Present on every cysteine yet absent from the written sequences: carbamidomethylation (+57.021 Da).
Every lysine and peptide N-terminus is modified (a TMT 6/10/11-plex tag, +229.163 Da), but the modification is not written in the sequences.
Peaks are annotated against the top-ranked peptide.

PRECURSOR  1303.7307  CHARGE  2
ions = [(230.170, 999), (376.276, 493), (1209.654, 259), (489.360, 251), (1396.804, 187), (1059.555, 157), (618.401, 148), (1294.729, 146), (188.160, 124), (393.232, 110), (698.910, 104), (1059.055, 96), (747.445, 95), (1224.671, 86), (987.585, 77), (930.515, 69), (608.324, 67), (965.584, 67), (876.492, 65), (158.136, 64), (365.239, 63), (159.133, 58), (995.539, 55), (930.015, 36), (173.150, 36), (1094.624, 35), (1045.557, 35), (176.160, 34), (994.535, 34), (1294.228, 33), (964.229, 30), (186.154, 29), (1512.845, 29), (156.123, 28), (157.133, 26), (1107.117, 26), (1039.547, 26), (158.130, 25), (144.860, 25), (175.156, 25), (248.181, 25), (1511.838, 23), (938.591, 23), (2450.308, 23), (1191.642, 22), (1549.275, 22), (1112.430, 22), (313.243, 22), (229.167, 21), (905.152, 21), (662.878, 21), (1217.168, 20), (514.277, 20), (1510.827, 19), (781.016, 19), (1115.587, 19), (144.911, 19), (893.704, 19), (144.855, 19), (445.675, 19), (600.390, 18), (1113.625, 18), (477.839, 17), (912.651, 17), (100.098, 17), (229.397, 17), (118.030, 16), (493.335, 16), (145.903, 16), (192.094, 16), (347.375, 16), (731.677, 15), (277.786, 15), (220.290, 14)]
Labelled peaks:
  230.170 intact tag
  365.239 a1
  376.276 y1
  393.232 b1
  489.360 y2
  600.390 y3-H2O
  608.324 b3
  618.401 y3
  698.910 y7^2
  747.445 y4
  876.492 y5
  930.015 b9^2
  930.515 b9^2 13C
  965.584 b4
  994.535 b10^2
  1039.547 y6
  1059.055 b11^2
  1059.555 b11^2 13C
  1094.624 b5
  1107.117 y12^2
  1115.587 b12^2
  1191.642 b6-H2O
  1209.654 b6
  1294.228 precursor-H2O^2
  1294.729 precursor-NH3^2
  1396.804 y7
  1511.838 y8
  1512.845 y8 13C
Ranked matches:
1. YSQKEDKYEEEIK via the M+1 peak (strong, 90%)
Chemical formula: C106[13C]16H193N21[15N]4O36; Calculated mass: 2604.4458 Da; Matched intensity: 74%; Bonds covered: 11 of 12

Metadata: Source species: Mus musculus. The protease here was trypsin. Instrument: Q Exactive, HCD.